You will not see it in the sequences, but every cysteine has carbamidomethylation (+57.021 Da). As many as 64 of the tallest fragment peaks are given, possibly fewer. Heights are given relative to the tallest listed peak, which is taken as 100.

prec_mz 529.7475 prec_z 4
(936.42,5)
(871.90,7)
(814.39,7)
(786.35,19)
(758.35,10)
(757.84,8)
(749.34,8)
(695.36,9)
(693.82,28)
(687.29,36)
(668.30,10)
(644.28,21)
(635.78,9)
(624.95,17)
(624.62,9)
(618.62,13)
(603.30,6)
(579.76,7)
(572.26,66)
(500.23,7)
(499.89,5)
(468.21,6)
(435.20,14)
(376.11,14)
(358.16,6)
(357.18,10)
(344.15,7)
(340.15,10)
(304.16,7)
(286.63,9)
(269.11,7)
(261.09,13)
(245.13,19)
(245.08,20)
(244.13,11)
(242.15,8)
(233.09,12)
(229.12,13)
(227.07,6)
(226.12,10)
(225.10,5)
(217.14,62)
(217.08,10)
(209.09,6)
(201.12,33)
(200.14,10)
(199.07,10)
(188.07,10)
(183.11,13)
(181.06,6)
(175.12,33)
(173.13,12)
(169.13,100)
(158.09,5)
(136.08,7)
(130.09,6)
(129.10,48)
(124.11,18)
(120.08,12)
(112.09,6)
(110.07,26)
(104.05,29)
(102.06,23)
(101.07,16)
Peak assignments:
572.26,y4
217.14,a2
687.29,y5
201.12,int(DL-CO)
175.12,y1
104.05,immonium M
693.82,y11^2
110.07,immonium H
102.06,immonium E
644.28,y10^2
245.08,int(ED)
786.35,y6
245.13,b2
624.95,y15^3 13C
101.07,immonium Q
376.11,int(MED)
435.20,y3
261.09,int(ME)
229.12,int(DL)
233.09,int(ME-CO)
244.13,int(DK)
758.35,y12^2 13C
340.15,int(EDL-H2O)
668.30,y16^3
217.08,int(ED-CO)
357.18,int(DLQ)
624.62,y15^3
286.63,y4^2
242.15,int(LQ)
749.34,y12-NH3^2
757.84,y12^2
871.90,y14^2
814.39,y13^2
269.11,int(HM)
344.15,y5^2
304.16,y2
579.76,y9^2
112.09,immonium R-NH3
358.16,int(EDL)
227.07,int(ED-H2O)
936.42,y15^2
158.09,y1-NH3
Top hit: LMEDLQVEEDKVN(deam)HMER (prob. 99%)
Elemental formula: C87H142N24O33S2
Mass error: -0.2 ppm
Cleavages seen: 14 of 16
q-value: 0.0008
Species: Brugia malayi
Order not shown by the fragments: E9-K11

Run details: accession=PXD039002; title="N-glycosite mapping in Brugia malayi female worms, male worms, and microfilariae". Taxon: Brugia malayi. Proteolysis: trypsin. Analysis was carried out on Q Exactive.